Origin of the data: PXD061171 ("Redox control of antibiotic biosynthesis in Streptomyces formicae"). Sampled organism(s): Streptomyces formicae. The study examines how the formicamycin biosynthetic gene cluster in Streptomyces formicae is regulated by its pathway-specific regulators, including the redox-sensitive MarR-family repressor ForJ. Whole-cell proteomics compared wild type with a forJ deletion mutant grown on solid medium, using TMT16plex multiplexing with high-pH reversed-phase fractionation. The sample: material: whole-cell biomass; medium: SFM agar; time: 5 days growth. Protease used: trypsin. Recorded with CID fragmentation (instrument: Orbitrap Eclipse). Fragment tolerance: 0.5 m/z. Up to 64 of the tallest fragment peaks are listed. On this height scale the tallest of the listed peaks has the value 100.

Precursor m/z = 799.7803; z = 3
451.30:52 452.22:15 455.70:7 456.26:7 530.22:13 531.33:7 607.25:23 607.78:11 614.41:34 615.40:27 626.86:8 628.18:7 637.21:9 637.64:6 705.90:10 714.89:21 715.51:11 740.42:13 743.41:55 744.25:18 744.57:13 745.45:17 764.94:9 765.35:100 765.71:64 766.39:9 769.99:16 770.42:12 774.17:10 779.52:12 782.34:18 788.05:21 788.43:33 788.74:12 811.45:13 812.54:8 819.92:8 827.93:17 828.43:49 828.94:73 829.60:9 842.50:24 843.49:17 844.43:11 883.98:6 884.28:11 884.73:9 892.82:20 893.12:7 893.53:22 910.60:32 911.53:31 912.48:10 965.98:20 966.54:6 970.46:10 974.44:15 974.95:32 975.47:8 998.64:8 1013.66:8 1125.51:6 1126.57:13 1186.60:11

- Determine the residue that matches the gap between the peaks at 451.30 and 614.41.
  The separation is 163.11, consistent with tyrosine (Y) at residue mass 163.06.

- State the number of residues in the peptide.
  It has 18 residues.

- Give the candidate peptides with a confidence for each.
  [TMTpro]-PGAPLAVSQSGGTQVEYK[TMTpro]
Certainty: secure, 99%

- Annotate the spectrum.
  {"y1": 451.30, "y1+i": 452.22, "y2": 614.41, "b13²⁺": 714.89, "b5": 740.42, "y3": 743.41, "y3+i": 744.25, "b6": 811.45, "b6+i": 812.54, "b15²⁺": 828.43, "y4": 842.50, "y4+i": 843.49, "b16²⁺": 892.82, "b7": 910.60, "y5": 970.46, "y17²⁺": 998.64}

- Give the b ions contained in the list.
  b5, b6, b7, b13, b15 and b16.

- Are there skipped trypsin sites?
  Zero missed sites.

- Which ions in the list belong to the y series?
  y1, y2, y3, y4, y5 and y17.